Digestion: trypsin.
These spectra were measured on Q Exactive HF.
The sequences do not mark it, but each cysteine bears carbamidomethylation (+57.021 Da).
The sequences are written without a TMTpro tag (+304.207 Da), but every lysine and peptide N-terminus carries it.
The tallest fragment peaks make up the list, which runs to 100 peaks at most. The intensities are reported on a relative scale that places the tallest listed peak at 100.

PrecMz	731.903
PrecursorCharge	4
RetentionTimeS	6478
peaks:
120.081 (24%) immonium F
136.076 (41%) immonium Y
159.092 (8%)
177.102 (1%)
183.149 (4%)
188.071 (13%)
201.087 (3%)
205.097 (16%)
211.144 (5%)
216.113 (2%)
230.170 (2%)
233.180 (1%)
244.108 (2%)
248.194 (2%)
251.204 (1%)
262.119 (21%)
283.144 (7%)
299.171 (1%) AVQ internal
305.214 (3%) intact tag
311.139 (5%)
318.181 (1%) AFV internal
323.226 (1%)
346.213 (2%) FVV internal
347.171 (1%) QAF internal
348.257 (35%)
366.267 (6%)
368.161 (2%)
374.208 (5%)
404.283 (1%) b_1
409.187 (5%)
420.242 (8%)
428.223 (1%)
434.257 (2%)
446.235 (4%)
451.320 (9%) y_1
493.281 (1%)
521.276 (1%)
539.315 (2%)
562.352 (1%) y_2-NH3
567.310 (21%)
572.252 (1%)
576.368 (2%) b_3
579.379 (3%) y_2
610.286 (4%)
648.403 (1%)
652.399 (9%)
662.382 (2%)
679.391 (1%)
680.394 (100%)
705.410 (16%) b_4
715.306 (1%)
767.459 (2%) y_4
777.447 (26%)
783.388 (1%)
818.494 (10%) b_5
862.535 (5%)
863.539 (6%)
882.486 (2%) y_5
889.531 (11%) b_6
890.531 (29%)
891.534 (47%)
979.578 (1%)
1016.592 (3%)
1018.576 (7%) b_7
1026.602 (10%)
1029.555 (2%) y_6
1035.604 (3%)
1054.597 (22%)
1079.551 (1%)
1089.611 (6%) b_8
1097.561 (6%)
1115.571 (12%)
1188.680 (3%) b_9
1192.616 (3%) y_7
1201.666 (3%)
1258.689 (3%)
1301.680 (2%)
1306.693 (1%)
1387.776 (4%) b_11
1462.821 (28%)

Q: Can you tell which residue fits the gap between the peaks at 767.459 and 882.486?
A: The step is 115.027; aspartate (D) has residue mass 115.027 and matches it.

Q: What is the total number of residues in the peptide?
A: Length: 21 residues.

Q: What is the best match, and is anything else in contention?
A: VTAEIAEAVQAFVVYFDSTQK (secure, 99%)

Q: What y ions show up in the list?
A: y1, y2, y4, y5, y6 and y7.

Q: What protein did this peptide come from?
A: Alpha- and gamma-adaptin-binding protein p34 (Aagab, Q9R0Z7), residues 69 to 89.

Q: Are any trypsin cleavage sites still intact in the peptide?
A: Missed cleavages: none.